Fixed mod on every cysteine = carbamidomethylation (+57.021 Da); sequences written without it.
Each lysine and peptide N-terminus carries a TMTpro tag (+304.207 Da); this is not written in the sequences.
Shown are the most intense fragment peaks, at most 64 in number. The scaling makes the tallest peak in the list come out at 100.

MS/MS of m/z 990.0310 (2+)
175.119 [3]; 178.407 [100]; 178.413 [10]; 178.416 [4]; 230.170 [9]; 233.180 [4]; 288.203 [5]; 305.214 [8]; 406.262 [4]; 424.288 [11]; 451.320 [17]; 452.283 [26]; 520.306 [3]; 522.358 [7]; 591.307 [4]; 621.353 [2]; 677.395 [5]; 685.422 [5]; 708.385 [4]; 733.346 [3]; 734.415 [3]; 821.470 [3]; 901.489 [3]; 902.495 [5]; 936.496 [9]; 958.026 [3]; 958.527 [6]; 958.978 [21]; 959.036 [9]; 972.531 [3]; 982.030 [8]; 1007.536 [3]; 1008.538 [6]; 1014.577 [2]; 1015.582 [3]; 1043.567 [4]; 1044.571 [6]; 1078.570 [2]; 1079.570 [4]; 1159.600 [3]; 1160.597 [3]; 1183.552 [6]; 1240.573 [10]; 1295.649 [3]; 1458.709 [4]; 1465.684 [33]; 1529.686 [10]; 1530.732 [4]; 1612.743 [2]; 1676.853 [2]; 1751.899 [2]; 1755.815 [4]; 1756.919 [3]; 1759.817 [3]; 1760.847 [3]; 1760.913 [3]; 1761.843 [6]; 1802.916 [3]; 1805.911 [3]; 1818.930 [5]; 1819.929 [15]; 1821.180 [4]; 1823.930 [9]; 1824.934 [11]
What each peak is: 451.320 -> y1 +K, 522.358 -> y2 +A, 685.422 -> y3 +Y, 901.489 -> y5 +SE, 972.531 -> y6 +A, 1043.567 -> y7 +A, 406.262 -> b1 +T, 520.306 -> b2 +N, 621.353 -> b3 +T, 708.385 -> b4 +S, 821.470 -> b5 +L, 936.496 -> b6 +D, 1007.536 -> b7 +A, 1078.570 -> b8 +A, 305.214 -> whole tag
Peptide call: TNTSLDAASEYAK (0.90)
Elemental formula: C73[13C]14H141N17[15N]4O30
Monoisotopic mass: 1978.0504 Da
Cleavages seen: 11 of 12
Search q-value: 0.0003
Taxon: Homo sapiens
Observed mass: 1978.047 Da
Termini: one end was not made by the enzyme

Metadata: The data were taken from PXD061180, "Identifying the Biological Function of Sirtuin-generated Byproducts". Organism of origin: Homo sapiens. Sample details: strain: HCT116; material: cell lysate; extract: soluble fraction after 48-58 °C heat gradient; multiplexed treatments: water control, O-acetyl-ADP-ribose, ADP-ribose, nicotinamide, NAD, AMP (1 mM each). Protease: trypsin. The mass spectrometer used was Orbitrap Fusion Lumos, with HCD as the fragmentation method.